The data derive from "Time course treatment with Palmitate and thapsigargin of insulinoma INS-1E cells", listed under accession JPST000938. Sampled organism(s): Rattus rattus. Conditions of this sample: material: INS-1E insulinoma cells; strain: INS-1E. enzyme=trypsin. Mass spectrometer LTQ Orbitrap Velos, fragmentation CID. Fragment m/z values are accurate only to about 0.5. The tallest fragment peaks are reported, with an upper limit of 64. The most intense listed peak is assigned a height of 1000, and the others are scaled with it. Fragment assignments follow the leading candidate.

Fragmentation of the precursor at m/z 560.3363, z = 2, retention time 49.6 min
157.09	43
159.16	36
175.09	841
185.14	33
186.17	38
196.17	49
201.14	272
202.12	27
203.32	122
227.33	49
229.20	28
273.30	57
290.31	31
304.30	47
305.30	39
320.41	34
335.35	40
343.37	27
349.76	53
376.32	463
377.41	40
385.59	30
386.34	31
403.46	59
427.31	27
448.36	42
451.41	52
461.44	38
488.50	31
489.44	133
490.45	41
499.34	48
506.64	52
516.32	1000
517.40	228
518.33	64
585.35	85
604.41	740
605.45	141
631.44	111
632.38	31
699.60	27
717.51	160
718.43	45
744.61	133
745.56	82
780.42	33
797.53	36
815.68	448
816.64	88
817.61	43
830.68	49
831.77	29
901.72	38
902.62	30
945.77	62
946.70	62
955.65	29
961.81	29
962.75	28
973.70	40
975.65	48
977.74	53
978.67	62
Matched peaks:
| m/z | ion |
|---|---|
| 175.09 | y1 |
| 290.31 | y2 |
| 403.46 | y3 |
| 516.32 | y4 |
| 631.44 | y5 |
| 744.61 | y6 |
| 376.32 | b1 |
| 489.44 | b2 |
| 604.41 | b3 |
| 717.51 | b4 |
| 830.68 | b5 |
| 945.77 | b6 |
| 157.09 | y1-H2O |
| 273.30 | y2-NH3 |
| 386.34 | y3-NH3 |
| 499.34 | y4-NH3 |
| 699.60 | b4-H2O |
| 461.44 | a2 |
| 377.41 | b1 isotope |
| 490.45 | b2 isotope |
| 517.40 | y4 isotope |
| 605.45 | b3 isotope |
| 632.38 | y5 isotope |
| 718.43 | b4 isotope |
| 745.56 | y6 isotope |
| 831.77 | b5 isotope |
Top candidate: (+304.21)-ALDLLDR - 80% / (+304.21)-AIDILDR - 20%
Precursor neutral mass: 1118.658 Da